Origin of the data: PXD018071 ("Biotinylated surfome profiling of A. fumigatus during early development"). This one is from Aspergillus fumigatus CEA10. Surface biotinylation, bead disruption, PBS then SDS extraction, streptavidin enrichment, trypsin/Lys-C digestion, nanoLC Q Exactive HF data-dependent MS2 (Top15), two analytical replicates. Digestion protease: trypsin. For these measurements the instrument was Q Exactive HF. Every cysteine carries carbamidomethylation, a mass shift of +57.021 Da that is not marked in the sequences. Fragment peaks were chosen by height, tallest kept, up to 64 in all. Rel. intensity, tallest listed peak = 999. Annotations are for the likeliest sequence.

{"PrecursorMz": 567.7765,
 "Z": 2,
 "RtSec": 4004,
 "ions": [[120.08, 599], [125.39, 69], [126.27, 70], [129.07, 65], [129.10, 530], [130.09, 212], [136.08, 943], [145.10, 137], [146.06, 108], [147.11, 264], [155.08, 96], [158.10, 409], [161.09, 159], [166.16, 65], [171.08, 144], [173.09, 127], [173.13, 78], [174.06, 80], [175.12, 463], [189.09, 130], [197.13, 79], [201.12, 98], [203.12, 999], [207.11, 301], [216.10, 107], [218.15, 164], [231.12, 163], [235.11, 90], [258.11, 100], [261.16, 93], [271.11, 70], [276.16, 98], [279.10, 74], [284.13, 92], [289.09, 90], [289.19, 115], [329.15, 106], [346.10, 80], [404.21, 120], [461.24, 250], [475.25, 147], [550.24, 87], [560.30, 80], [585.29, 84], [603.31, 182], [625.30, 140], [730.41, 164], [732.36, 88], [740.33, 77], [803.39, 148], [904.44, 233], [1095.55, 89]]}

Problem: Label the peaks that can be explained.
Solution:
mz,ion
129.10,y1-H2O
130.09,y1-NH3
147.11,y1
201.12,y2-NH3
203.12,a2
218.15,y2
231.12,b2
258.11,int ADA
289.19,y3
329.15,int AEQ
404.21,y4
475.25,y5
585.29,y6-H2O
603.31,y6
732.36,y7
803.39,y8
904.44,y9

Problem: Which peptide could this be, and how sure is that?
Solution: MVTAEQADAAK 99%

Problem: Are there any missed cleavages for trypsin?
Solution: No.

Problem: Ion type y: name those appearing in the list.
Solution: y1, y2, y3, y4, y5, y6, y7, y8 and y9.